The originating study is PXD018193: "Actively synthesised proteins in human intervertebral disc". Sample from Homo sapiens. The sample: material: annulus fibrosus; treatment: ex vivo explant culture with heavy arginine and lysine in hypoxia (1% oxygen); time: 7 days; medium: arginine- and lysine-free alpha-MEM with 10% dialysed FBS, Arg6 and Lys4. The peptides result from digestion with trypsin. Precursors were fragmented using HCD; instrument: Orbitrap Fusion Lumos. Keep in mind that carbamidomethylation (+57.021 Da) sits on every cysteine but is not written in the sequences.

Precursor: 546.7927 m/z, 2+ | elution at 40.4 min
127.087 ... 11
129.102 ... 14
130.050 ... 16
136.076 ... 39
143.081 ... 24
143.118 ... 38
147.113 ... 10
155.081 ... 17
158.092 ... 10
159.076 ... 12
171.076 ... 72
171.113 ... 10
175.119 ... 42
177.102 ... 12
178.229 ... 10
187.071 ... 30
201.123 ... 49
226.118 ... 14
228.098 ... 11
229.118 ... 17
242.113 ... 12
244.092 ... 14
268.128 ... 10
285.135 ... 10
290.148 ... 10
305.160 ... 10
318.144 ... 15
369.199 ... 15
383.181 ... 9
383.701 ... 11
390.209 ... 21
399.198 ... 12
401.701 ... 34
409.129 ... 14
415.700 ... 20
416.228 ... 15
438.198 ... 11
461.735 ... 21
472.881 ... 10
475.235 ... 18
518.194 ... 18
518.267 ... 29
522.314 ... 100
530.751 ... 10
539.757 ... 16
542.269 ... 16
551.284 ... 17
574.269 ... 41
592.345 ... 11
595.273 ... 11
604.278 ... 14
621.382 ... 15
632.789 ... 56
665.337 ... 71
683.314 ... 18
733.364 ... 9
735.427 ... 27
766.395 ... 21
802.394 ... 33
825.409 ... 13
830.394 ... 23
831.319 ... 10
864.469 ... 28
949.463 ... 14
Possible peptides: {"DLENVPHLR": 0.99}
Elemental formula: C47H77N15O15
Calculated monoisotopic mass: 1091.5724 Da
Mass error: -1.4 ppm
Explained intensity: 21%
Species: Homo sapiens
Neutral mass: 1091.571 Da
Specificity: one end was not made by the enzyme
Residues the ladder does not order: D1-L2, P6-L8
Annotation: y1-NH3 = 158.092 | y1 = 175.119 | a2 = 201.123 | b2 = 229.118 | y4 = 522.314 | y5 = 621.382 | y6 = 735.427 | y7 = 864.469